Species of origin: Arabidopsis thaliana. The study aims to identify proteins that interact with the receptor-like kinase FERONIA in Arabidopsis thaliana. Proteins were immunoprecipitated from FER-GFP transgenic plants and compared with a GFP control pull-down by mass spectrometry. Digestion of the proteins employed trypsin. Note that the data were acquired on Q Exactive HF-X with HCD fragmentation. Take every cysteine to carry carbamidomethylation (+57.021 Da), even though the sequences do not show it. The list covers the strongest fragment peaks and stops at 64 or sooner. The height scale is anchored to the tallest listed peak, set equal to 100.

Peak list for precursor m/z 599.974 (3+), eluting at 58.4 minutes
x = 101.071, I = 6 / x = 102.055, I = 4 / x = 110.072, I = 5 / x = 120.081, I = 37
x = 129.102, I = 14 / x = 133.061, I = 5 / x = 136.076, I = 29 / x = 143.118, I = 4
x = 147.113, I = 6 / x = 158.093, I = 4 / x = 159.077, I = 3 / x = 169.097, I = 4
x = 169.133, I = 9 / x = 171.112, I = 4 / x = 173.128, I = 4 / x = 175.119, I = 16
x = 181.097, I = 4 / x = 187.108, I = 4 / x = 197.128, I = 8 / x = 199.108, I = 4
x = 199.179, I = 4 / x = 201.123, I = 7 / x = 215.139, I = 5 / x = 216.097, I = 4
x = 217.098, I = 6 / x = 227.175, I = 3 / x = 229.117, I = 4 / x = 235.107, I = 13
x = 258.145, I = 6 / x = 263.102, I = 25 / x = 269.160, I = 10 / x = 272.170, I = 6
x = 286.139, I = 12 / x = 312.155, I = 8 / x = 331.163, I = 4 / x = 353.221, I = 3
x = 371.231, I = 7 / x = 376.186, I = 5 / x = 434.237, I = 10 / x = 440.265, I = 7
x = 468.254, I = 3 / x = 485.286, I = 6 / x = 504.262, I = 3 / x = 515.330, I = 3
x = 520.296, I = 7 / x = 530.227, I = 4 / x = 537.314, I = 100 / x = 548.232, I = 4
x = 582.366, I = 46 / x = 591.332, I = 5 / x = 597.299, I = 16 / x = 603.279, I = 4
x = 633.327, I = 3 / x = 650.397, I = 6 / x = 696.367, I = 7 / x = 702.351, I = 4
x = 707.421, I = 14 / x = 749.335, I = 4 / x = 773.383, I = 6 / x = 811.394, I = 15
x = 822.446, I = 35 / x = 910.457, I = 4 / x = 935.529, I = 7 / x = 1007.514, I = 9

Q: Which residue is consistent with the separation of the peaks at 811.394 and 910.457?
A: The two peaks differ by 99.063; this matches valine (V), residue mass 99.068.

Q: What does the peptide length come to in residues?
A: Peptide length = 17 residues.

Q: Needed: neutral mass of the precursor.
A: First m/z − 1.00728, then × 3: 1796.900 Da.

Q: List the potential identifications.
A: TGTPTYVAPVDVYSTAR (0.99)

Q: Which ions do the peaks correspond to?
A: imm Y 136.076, y1-NH3 158.093, b2 159.077, y1 175.119, internal-PVD 312.155, y4 434.237, y9(2+) 504.262, y5 597.299, b6-H2O 603.279, y6 696.367, b7-H2O 702.351, b8-H2O 773.383, y7 811.394, y8 910.457, y9 1007.514

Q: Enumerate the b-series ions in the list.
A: b2.